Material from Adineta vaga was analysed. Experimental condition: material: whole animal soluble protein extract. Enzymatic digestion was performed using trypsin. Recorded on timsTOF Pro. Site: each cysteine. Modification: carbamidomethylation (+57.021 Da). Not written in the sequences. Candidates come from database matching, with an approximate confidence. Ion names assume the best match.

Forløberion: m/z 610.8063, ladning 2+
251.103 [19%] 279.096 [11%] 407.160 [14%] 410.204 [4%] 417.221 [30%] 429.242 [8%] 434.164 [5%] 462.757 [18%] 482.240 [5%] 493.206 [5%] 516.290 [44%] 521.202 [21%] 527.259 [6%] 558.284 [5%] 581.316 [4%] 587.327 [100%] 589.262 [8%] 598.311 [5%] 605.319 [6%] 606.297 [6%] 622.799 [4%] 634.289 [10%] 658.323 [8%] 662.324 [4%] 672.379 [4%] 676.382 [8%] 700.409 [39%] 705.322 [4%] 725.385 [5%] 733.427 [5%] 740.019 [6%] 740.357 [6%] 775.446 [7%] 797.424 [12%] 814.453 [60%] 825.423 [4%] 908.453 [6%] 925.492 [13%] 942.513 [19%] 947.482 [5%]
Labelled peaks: 417.221 [y4]; 516.290 [y5]; 587.327 [y6]; 700.409 [y7]; 814.453 [y8]; 942.513 [y9]; 279.096 [b2]; 407.160 [b3]; 521.202 [b4]; 634.289 [b5]; 705.322 [b6]; 797.424 [y8-NH3]; 925.492 [y9-NH3]; 251.103 [a2]; 493.206 [a4]
Call: DYQNIAVNGAR (99%)
Modified residues: none
Molecular formula: C51H81N17O18
Theoretical neutral mass: 1219.5945 Da
Error: +2.9 ppm
Bond coverage: 6 of 10
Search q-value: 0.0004
Residues the ladder does not order: D1-Y2, N8-R11